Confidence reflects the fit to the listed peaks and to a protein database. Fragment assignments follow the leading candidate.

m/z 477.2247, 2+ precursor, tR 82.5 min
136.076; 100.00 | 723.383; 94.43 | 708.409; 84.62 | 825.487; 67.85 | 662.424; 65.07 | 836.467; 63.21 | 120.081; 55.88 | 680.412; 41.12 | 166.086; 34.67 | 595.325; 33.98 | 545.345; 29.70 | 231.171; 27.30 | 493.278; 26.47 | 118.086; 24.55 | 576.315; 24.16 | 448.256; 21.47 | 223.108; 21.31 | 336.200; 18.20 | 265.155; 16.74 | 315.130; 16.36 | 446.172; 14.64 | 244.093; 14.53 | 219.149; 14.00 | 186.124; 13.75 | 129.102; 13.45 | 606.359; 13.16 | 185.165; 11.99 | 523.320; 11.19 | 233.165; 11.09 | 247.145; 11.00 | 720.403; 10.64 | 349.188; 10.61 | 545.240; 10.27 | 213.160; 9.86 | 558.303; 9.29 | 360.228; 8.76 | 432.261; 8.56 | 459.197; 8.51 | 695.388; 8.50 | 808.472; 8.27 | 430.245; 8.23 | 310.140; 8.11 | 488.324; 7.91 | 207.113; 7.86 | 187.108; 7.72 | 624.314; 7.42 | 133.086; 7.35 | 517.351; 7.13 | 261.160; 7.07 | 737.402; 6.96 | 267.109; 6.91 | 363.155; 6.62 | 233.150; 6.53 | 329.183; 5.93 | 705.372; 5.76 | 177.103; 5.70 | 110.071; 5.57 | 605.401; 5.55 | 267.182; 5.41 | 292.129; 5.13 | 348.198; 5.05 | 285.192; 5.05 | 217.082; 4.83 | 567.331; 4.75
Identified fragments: imm. F (120.081) | y1 (166.086) | y2 (223.108) | b2 (244.093) | y3-H2O (292.129) | y3 (310.140) | b3 (315.130) | b4 (446.172) | b5 (545.240)
Possible sequences: {"NEAMVVSGF": "90%"}
Explained intensity: 15%
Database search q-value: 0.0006
Species: Homo sapiens
Precursor neutral mass: 952.435 Da
Stretches of unproven order: N1-E2
Likely co-fragmented peptide: GAYGKVFLV, 2+, precursor 477.28. Ions: y1 (118.086) | y2 (231.171) | b6 (576.315) | y5 (605.401) | y6 (662.424) | b7 (723.383) | y7 (825.487) | b8 (836.467)

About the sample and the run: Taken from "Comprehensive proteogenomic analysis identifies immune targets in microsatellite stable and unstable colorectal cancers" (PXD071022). The sample analysed here came from Homo sapiens. Recorded for this sample: material: primary tumor tissue (large intestine); clinical group: colorectal adenocarcinoma; extract: HLA class I peptides (W6/32 immunoprecipitation). A protease was not used on the sample before the peptides were measured. Data were collected on Orbitrap Ascend.